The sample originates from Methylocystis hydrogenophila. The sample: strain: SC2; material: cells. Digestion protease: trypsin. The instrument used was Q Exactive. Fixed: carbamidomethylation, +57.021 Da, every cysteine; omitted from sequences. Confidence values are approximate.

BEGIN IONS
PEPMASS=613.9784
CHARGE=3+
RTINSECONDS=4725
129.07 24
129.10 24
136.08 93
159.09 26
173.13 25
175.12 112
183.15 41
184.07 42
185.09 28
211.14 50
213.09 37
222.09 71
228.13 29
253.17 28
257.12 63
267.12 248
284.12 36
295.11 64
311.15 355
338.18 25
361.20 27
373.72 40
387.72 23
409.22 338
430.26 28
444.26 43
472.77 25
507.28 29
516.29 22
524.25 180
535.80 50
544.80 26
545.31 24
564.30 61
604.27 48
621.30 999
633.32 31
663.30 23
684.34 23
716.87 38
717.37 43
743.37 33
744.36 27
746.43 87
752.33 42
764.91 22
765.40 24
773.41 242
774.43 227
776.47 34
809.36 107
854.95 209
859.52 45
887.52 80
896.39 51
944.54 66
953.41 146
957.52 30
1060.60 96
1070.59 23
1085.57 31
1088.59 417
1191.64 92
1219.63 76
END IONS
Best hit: MYLRPLLGSGMPDAYR
ID confidence: near certain, 99%
Elemental formula: C82H130N22O22S2; Calculated monoisotopic mass: 1838.9171 Da; Mass error: -2.0 ppm; Explained intensity: 86%; Cleavages seen: 14 of 15; Protein match: Pyrophosphate--fructose 6-phosphate 1-phosphotransferase (pfp, A0ABX6EL37); Position in protein: 379-394; Order taken from the database: P5-L6
Peaks accounted for: {"Imm-Y": 136.08, "y1": 175.12, "PL-CO internal": 183.15, "PD-CO internal": 185.09, "PL internal": 211.14, "PD internal": 213.09, "a2": 267.12, "PDA internal": 284.12, "b2": 295.11, "y5^2": 311.15, "y2": 338.18, "b6^2": 387.72, "y3": 409.22, "b7^2": 444.26, "b8^2": 472.77, "b9-H2O^2": 507.28, "b9^2": 516.29, "y4": 524.25, "b10-H2O^2": 535.80, "b10^2": 544.80, "b4": 564.30, "y5-NH3": 604.27, "y5": 621.30, "y13^2": 716.87, "y13^2+i": 717.37, "b14-NH3^2": 743.37, "y6": 752.33, "y14^2": 773.41, "b6": 774.43, "y7": 809.36, "y15^2": 854.95, "a7": 859.52, "b7": 887.52, "y8": 896.39, "b8": 944.54, "y9": 953.41, "a10": 1060.60, "b10-H2O": 1070.59, "b10": 1088.59, "a11": 1191.64, "b11": 1219.63}